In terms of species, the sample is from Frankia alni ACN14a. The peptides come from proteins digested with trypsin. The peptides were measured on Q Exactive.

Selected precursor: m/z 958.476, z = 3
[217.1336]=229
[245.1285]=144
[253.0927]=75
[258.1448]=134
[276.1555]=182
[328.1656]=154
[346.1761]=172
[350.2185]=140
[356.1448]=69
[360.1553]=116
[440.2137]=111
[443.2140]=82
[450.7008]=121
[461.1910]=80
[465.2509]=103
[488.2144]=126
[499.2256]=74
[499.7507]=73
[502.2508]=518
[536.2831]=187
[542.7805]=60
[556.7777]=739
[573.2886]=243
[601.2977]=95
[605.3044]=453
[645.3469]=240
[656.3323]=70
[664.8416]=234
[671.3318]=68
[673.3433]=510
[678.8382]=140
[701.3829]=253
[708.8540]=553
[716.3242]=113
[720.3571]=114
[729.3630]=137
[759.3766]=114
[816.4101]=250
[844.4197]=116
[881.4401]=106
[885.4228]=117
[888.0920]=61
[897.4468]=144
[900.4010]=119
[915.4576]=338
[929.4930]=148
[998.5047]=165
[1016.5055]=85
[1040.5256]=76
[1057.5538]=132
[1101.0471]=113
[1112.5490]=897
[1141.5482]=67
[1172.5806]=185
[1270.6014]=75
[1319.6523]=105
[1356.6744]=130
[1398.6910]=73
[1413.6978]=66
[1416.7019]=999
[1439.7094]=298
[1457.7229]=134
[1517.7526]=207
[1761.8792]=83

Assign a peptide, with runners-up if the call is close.
VLHDAHPDLNPFTPFDQIDKAPEEK
Confidence: secure
Alternative assignments: nothing close

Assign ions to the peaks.
276.1555  y_2 +EK
502.2508  y_4 +PE
573.2886  y_5 +A
701.3829  y_6 +K
816.4101  y_7 +D
929.4930  y_8 +I
1057.5538  y_9 +Q
1172.5806  y_10 +D
1319.6523  y_11 +F
1416.7019  y_12 +P
708.8540  y_12^2+
1517.7526  y_13 +T
759.3766  y_13^2+
1761.8792  y_15 +PF
881.4401  y_15^2+
1101.0471  y_19^2+
350.2185  b_3 +VLH
465.2509  b_4 +D
536.2831  b_5 +A
673.3433  b_6 +H
885.4228  b_8 +PD
443.2140  b_8^2+
998.5047  b_9 +L
1112.5490  b_10 +N
556.7777  b_10^2+
605.3044  b_11^2+ +P
1356.6744  b_12 +F
678.8382  b_12^2+
1457.7229  b_13 +T
729.3630  b_13^2+
258.1448  y_2-H2O
1040.5256  y_9-NH3
1398.6910  y_12-H2O
328.1656  b_6-H2O^2+
1439.7094  b_13-H2O
720.3571  b_13-H2O^2+
645.3469  a_6
217.1336  internal-PF-CO
245.1285  internal-PF
253.0927  internal-HD
346.1761  internal-PFT
356.1448  internal-PEE
360.1553  internal-PFD
440.2137  internal-PDLN
461.1910  internal-HDAH
488.2144  internal-PFDQ
601.2977  internal-PFDQI
716.3242  internal-PFDQID

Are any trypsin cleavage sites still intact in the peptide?
1, on the C-terminal side of K20.

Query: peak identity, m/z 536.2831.
What appears at m/z 536.2831 is b_5, namely the first 5 residues (VLHDA), charge 1+.